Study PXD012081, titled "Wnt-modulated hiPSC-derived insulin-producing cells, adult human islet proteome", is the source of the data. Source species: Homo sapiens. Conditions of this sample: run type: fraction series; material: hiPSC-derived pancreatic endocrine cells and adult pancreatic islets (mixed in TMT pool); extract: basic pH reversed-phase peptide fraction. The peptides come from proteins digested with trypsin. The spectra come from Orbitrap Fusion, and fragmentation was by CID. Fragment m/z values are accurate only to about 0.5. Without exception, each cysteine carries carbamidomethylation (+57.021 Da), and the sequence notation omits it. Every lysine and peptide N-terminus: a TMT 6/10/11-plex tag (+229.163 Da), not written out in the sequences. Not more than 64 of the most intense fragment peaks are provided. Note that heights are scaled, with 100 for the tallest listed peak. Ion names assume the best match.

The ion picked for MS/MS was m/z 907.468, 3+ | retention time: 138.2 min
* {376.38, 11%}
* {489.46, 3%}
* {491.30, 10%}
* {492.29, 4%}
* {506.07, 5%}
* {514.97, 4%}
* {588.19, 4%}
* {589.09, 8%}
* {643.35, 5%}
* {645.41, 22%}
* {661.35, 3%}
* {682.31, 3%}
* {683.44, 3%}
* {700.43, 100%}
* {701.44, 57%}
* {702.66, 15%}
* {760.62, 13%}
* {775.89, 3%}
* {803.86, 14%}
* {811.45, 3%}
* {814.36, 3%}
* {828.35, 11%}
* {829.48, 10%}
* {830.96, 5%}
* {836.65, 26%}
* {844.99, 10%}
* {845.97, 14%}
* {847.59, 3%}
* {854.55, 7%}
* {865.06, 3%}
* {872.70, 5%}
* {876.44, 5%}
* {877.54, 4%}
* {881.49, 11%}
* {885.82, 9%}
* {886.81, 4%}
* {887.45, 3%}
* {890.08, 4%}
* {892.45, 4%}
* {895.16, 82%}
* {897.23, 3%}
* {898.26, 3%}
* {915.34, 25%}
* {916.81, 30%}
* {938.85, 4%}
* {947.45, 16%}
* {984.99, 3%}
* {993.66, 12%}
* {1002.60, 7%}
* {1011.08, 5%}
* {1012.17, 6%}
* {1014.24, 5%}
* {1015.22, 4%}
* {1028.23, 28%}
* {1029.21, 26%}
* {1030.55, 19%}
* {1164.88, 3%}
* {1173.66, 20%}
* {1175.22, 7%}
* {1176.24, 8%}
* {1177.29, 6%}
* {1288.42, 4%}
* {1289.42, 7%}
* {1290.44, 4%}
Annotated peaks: 376.38 (y1), 682.31 (y4-H2O), 700.43 (y4), 701.44 (y4 isotope), 803.86 (b12(2+)), 811.45 (y5-NH3), 814.36 (b5), 828.35 (y5), 844.99 (b13-H2O(2+)), 915.34 (b6 or y6), 1011.08 (b16(2+)), 1028.23 (b7), 1288.42 (b9)
Peptide: YSSCSTIFLDDSTVSQPNLK (high, 99%)
Modifications: only the fixed ones
Monoisotopic mass: 2719.3780 Da
Explained intensity: 36%
Bonds covered: 7 of 19
Taxon: Homo sapiens
Observed mass: 2719.382 Da
Stretches of unproven order: Y1-S5, T6-I7, F8-L9, D10-S12, T13-S15, P17-L19